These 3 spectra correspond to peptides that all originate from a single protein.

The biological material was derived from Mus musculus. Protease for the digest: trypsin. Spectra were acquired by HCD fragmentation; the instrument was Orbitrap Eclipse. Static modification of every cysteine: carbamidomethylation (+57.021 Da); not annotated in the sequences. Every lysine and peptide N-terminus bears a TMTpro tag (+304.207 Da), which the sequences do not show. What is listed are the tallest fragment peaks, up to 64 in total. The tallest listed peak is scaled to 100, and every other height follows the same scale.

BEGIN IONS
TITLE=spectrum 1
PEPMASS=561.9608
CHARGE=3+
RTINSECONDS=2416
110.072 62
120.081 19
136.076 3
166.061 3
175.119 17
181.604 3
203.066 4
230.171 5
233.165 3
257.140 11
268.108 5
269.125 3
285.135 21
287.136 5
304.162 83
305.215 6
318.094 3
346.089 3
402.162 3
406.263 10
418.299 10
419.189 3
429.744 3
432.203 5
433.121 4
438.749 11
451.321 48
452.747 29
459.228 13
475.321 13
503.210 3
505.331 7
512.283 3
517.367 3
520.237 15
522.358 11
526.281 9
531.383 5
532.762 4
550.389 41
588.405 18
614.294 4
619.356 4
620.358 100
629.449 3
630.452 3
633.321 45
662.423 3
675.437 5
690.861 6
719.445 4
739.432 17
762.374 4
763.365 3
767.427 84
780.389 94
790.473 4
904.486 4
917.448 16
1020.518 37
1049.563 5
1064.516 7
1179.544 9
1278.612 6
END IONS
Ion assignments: 175.119 (y1 +R), 304.162 (y2 +E), 419.189 (y3 +D), 520.237 (y4 +T), 633.321 (y5 +L), 780.389 (y6 +F), 917.448 (y7 +H), 459.228 (y7++), 1064.516 (y8 +F), 532.762 (y8++), 1179.544 (y9 +D), 1278.612 (y10 +V), 406.263 (b1 +T), 505.331 (b2 +V), 620.358 (b3 +D), 767.427 (b4 +F), 904.486 (b5 +H), 452.747 (b5++), 526.281 (b6++ +F), 690.861 (b9++ +LTD), 287.136 (y2-NH3), 402.162 (y3-NH3), 503.210 (y4-NH3), 762.374 (y6-H2O), 763.365 (y6-NH3), 739.432 (a4), 257.140 (internal FH-CO), 285.135 (internal FH), 432.203 (internal FHF), 110.072 (imm. H), 120.081 (imm. F), 305.215 (whole tag)
Rank 1: TVDFHFLTDER (99%)

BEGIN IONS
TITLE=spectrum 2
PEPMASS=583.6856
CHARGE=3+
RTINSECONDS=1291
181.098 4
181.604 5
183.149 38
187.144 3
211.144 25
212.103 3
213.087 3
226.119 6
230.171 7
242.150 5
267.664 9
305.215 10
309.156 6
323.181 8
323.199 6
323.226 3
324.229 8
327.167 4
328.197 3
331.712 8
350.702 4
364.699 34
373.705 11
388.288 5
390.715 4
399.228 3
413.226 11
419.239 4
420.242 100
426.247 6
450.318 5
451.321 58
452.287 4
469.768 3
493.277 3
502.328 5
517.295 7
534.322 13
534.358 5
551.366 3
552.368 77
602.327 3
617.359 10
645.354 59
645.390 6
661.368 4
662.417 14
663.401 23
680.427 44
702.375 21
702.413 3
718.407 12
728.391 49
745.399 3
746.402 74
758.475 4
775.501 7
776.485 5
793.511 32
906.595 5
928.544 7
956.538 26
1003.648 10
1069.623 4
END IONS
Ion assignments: 451.321 (y1 +K), 552.368 (y2 +T), 680.427 (y3 +Q), 793.511 (y4 +L), 906.595 (y5 +I), 1003.648 (y6 +P), 502.328 (y6++), 420.242 (b1 +D), 517.295 (b2 +P), 645.354 (b3 +Q), 746.402 (b4 +T), 956.538 (b6 +PI), 1069.623 (b7 +L), 534.358 (y2-H2O), 662.417 (y3-H2O), 663.401 (y3-NH3), 331.712 (y3-H2O++), 775.501 (y4-H2O), 776.485 (y4-NH3), 728.391 (b4-H2O), 617.359 (a3), 718.407 (a4), 928.544 (a6), 183.149 (internal PI-CO), 211.144 (internal PI), 226.119 (internal PQ), 242.150 (internal LQ), 309.156 (internal PQT-H2O), 324.229 (internal PIL), 327.167 (internal PQT), 452.287 (internal PILQ), 305.215 (whole tag)
Rank 1: DPQTPILQTK (99%)

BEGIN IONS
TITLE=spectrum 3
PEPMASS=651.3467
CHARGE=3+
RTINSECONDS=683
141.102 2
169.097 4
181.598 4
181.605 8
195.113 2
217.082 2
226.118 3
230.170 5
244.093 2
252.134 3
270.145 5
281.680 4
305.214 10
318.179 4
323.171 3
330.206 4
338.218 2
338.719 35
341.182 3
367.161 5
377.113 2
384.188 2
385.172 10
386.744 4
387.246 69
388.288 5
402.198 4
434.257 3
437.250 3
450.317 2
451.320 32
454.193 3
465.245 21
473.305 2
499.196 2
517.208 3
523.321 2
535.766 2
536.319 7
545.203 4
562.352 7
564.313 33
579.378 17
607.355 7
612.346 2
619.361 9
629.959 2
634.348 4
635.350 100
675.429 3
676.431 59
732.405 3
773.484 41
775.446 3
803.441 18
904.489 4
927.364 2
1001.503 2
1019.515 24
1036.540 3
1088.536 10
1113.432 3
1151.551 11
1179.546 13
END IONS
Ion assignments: 451.320 (y1 +K), 579.378 (y2 +Q), 676.431 (y3 +P), 338.719 (y3++), 773.484 (y4 +P), 387.246 (y4++), 465.245 (b1 +C), 564.313 (b2 +V), 635.350 (b3 +A), 732.405 (b4 +P), 803.441 (b5 +A), 904.489 (b6 +T), 1019.515 (b7 +D), 1179.546 (b8 +C), 562.352 (y2-NH3), 281.680 (y2-NH3++), 330.206 (y3-NH3++), 1001.503 (b7-H2O), 437.250 (a1), 536.319 (a2), 607.355 (a3), 775.446 (a5), 1151.551 (a8), 141.102 (internal AP-CO), 169.097 (internal AP), 195.113 (internal PP), 217.082 (internal TD), 226.118 (internal PQ), 252.134 (internal PAT-H2O), 270.145 (internal PAT), 323.171 (internal PPQ), 341.182 (internal APAT), 377.113 (internal TDC), 385.172 (internal PATD), 545.203 (internal PATDC), 305.214 (whole tag)
Rank 1: CVAPATDCPPQK (99%)

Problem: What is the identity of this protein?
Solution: Targeting protein for Xklp2 (Tpx2, A2APB8).

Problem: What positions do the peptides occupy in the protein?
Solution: CVAPATDCPPQK (148-159), TVDFHFLTDER (259-269), DPQTPILQTK (366-375).

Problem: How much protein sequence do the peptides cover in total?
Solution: Of the 745 residues in the protein, the peptides cover 33, or 4%.